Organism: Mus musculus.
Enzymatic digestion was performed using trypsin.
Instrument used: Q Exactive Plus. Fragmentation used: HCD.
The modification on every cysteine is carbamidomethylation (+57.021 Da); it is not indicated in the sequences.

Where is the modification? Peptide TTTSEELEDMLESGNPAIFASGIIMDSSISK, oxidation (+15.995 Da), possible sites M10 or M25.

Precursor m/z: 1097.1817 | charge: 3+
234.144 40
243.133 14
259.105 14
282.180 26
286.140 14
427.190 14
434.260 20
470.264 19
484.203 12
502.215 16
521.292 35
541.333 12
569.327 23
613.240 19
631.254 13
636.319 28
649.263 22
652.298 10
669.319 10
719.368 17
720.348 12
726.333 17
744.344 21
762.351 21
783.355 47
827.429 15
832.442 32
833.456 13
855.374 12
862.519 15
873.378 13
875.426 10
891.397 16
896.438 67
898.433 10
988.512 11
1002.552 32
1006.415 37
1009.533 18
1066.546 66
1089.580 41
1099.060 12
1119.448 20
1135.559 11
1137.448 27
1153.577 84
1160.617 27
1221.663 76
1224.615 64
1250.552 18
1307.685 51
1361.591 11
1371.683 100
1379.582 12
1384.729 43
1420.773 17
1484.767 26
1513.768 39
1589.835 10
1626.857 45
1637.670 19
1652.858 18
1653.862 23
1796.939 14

Checked against y8 at 896.438, y11 at 1153.577 and y13 at 1371.683: M25 fits, no fit for M10. The modified residue is M25: TTTSEELEDMLESGNPAIFASGIIM[Oxidation]DSSISK.

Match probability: 0.99
Assigned peaks:
234.144 → y2
243.133 → int EL
259.105 → int SGN
282.180 → int PAI
286.140 → b3-H2O
434.260 → y4
502.215 → b5-H2O
521.292 → y5
631.254 → b6-H2O
636.319 → y6
649.263 → b6
744.344 → b7-H2O
762.351 → b7
783.355 → y7
832.442 → y8-CH4SO
873.378 → b8-H2O
891.397 → b8
896.438 → y8
1002.552 → y10-CH4SO
1006.415 → b9
1009.533 → y9
1066.546 → y10
1089.580 → y11-CH4SO
1119.448 → b10-H2O
1135.559 → y11-H2O
1153.577 → y11
1160.617 → y12-CH4SO
1224.615 → y12
1250.552 → b11
1307.685 → y13-CH4SO
1371.683 → y13
1379.582 → b12
1420.773 → y14-CH4SO
1484.767 → y14
1637.670 → b15
1652.858 → y16
1653.862 → y16 M+1
Probably mixed in: VPTTGIIEYPFDLQSVIFR/2 at m/z 1098.09, with b6 569.327, y7 862.519, y10 1221.663, y11 1384.729, y12 1513.768, y13 1626.857